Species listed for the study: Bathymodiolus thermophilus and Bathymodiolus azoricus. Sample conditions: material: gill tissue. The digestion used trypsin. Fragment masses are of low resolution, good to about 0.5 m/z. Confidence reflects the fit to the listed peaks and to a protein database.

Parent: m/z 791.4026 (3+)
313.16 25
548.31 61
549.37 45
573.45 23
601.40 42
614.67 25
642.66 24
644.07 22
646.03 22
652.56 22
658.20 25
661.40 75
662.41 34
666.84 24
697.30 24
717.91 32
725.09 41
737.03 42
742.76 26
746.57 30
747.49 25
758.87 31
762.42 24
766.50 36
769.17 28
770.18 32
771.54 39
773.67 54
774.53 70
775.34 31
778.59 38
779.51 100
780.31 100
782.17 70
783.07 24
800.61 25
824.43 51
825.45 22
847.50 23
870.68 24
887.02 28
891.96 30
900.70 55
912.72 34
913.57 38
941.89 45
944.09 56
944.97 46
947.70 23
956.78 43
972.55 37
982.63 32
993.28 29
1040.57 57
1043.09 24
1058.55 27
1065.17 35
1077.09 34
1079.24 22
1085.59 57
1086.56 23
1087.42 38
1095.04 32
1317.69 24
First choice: ALSTSINLTGVSSTDTYINASEK
Estimated probability: 90%
Close rivals: -
Modified residues: none; Formula: C100H166N26O40; Error: +4.4 ppm; Matched intensity: 21%; Observed mass: 2371.186 Da
Interpreted peaks: y_5 548.31, y_6 +I 661.40, y_7 +Y 824.43, y_9 +DT 1040.57, y_11^2 +ST 614.67, y_17^2 900.70, b_6 573.45, b_8 +NL 800.61, b_14^2 666.84, b_17-H2O^2 847.50, y_12^2 or b_14-H2O^2 658.20, y_6 13C 662.41, y_7 13C 825.45